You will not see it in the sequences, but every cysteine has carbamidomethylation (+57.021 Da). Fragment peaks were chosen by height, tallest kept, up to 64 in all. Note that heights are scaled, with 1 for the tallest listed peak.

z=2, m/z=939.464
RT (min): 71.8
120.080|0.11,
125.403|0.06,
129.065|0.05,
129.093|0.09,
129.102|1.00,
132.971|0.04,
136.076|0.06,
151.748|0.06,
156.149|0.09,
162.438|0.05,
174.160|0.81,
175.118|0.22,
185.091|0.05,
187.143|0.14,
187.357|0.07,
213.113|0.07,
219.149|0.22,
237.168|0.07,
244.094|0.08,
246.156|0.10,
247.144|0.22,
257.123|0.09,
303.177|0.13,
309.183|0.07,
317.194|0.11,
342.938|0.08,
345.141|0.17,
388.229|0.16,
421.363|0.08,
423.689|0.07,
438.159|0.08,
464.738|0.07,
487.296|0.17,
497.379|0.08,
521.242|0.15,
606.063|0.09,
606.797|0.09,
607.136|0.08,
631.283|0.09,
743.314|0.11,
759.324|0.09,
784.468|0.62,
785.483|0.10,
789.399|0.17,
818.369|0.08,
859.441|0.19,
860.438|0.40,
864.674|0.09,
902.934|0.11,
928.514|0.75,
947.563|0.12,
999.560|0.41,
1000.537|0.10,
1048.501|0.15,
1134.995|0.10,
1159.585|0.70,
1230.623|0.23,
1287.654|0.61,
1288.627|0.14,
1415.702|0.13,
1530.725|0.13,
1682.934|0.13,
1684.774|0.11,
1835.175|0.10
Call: FVTDQGACAGSPSLVAAAR
Match probability: 99%
Other contenders: n/a
Mods: only the fixed ones | Molecular formula: C79H128N24O27S | Cleavages seen: 14 of 18 | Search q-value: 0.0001 | Protein match: Phospholipid phosphatase-related protein type 2 (PLPPR2, Q96GM1) | Location: 184-202
Fragment annotation:
120.080|0.11 "imm(F)",
125.403|0.06 "?",
129.065|0.05 "internal GA",
129.093|0.09 "?",
129.102|1.00 "?",
132.971|0.04 "?",
136.076|0.06 "?",
151.748|0.06 "?",
156.149|0.09 "?",
162.438|0.05 "?",
174.160|0.81 "?",
175.118|0.22 "y1",
185.091|0.05 "internal SP",
187.143|0.14 "?",
187.357|0.07 "?",
213.113|0.07 "?",
219.149|0.22 "a2",
237.168|0.07 "?",
244.094|0.08 "internal DQ",
246.156|0.10 "y2",
247.144|0.22 "b2",
257.123|0.09 "internal QGA",
303.177|0.13 "?",
309.183|0.07 "?",
317.194|0.11 "y3",
342.938|0.08 "?",
345.141|0.17 "internal TDQ",
388.229|0.16 "y4",
421.363|0.08 "?",
423.689|0.07 "?",
438.159|0.08 "?",
464.738|0.07 "?",
487.296|0.17 "y5",
497.379|0.08 "?",
521.242|0.15 "?",
606.063|0.09 "?",
606.797|0.09 "?",
607.136|0.08 "?",
631.283|0.09 "?",
743.314|0.11 "?",
759.324|0.09 "?",
784.468|0.62 "y8",
785.483|0.10 "?",
789.399|0.17 "?",
818.369|0.08 "?",
859.441|0.19 "?",
860.438|0.40 "?",
864.674|0.09 "?",
902.934|0.11 "?",
928.514|0.75 "y10",
947.563|0.12 "?",
999.560|0.41 "y11",
1000.537|0.10 "?",
1048.501|0.15 "?",
1134.995|0.10 "?",
1159.585|0.70 "y12",
1230.623|0.23 "y13",
1287.654|0.61 "y14",
1288.627|0.14 "?",
1415.702|0.13 "y15",
1530.725|0.13 "y16",
1682.934|0.13 "?",
1684.774|0.11 "?",
1835.175|0.10 "?"

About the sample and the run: Material from Homo sapiens was analysed. Conditions of this sample: strain: HEK 293 Jump In T-REx; material: cells; genotype: overexpression of strep-HA-tagged SLC15A3; treatment: doxycycline induction; dose: 1 µg/mL doxycycline; time: 24 h induction; medium: high-glucose DMEM with 10% FBS; extract: StrepTactin affinity purification. The digestion used trypsin. Mass spectrometer Q Exactive, fragmentation HCD.